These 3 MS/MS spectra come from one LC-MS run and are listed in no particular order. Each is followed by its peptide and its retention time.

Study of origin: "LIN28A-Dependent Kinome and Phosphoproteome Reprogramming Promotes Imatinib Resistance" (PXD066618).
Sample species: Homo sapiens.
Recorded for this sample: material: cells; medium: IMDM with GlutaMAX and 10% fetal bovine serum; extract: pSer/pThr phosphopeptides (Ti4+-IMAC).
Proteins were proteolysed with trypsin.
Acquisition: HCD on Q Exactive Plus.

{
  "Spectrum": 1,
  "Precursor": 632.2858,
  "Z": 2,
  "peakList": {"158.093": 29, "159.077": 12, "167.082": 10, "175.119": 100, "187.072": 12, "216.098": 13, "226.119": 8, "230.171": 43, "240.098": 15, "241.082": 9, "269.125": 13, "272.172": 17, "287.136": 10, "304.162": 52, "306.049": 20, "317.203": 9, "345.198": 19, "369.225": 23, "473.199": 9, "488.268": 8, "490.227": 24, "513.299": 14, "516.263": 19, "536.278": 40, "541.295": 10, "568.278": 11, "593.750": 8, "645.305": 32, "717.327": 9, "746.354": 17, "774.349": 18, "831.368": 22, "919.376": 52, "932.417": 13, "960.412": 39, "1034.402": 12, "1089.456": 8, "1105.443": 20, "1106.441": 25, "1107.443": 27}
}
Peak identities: 175.12: y_1 +R, 304.16: y_2 +E, 490.23: y_4 +GE, 919.38: y_8, 345.20: b_1 +(tmt)-N(deam), 516.26: b_3 +GN, 645.31: b_4 +E, 774.35: b_5 +E, 831.37: b_6 +G, 960.41: b_7 +E, 1089.46: b_8 +E, 158.09: y_1-NH3, 287.14: y_2-NH3, 473.20: y_4-NH3, 317.20: a_1, 488.27: a_3, 746.35: a_5, 932.42: a_7, 159.08: internal-EG-CO, 187.07: internal-EG, 230.17: whole tag
Possible identities:
1. (tmt)-N(deam)GNEEGEER 99%
Eluted at 24.2 min

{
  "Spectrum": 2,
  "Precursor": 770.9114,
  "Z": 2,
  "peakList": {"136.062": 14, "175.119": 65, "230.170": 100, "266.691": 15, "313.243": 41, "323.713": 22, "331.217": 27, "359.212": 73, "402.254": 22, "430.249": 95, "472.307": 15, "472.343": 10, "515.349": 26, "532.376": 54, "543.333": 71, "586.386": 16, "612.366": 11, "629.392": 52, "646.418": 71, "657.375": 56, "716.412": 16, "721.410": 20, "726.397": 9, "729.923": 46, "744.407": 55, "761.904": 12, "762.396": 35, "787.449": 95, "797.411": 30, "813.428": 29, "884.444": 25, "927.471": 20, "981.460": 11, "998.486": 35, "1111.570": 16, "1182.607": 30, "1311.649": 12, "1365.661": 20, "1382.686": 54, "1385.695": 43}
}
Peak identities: 175.12: y_1 +R, 532.38: y_2 +K(tmt), 646.42: y_3 +N, 797.41: y_4 +C(triox), 884.44: y_5 +S, 998.49: y_6 +N, 1111.57: y_7 +L, 1182.61: y_8 +A, 359.21: b_1 +(tmt)-E, 430.25: b_2 +A, 543.33: b_3 +L, 657.38: b_4 +N, 744.41: b_5 +S, 629.39: y_3-NH3, 981.46: y_6-NH3, 726.40: b_5-H2O, 331.22: a_1, 402.25: a_2, 716.41: a_5, 761.90: prec-H2O²⁺, 762.40: prec-NH3²⁺, 472.31: internal-NK(tmt), 230.17: whole tag
Possible identities:
1. (tmt)-EALNSC(triox)NK(tmt)R 90%
Eluted at 47.6 min

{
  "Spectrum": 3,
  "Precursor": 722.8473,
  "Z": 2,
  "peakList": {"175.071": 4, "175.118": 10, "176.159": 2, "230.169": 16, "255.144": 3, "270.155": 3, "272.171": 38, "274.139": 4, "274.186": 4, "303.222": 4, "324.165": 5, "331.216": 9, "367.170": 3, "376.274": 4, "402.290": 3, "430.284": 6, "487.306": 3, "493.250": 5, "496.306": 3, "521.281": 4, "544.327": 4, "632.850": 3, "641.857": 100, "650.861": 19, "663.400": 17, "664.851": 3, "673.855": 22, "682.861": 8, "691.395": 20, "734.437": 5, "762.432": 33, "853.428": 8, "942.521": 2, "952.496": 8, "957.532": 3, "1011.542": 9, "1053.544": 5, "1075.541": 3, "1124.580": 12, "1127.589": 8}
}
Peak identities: 175.12: y_1 +R, 272.17: y_2 +P, 331.22: b_1 +(tmt)-T, 430.28: b_2 +V, 487.31: b_3 +G, 544.33: b_4 +G, 691.40: b_5 +F, 762.43: b_6 +A, 255.14: y_2-NH3, 942.52: b_8-CH4SO, 1075.54: b_9-H3PO4, 303.22: a_1, 402.29: a_2, 663.40: a_5, 734.44: a_6, 673.86: prec-H3PO4²⁺, 230.17: whole tag
Possible identities:
1. (tmt)-TVGGFAPM(ox)S(ph)PR 99%
Eluted at 74.8 min